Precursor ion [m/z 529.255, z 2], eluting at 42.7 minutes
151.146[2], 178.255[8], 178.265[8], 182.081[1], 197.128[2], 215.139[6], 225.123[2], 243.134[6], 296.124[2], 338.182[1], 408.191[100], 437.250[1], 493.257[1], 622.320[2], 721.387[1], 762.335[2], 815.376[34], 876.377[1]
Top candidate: EIPGKFM[Oxidation]GY (0.90)
PTMs: oxidation on M7 | Calculated mass: 1056.4950 Da | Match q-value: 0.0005 | Organism: Homo sapiens | Order not fixed by the main ion series: E1-I2, P3-G8
Fragment assignments: y7²⁺ 408.191; y7 815.376; a2 215.139; b2 243.134; b2-H2O 225.123; y1 182.081

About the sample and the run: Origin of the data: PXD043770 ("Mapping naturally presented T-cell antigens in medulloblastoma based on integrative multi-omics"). The sample comes from Homo sapiens. Sample conditions: material: brain tumor tissue; clinical group: medulloblastoma; extract: HLA class I immunoprecipitation (W6/32). Protease digestion: not performed. Instrument: Orbitrap Fusion Lumos; fragmentation: CID.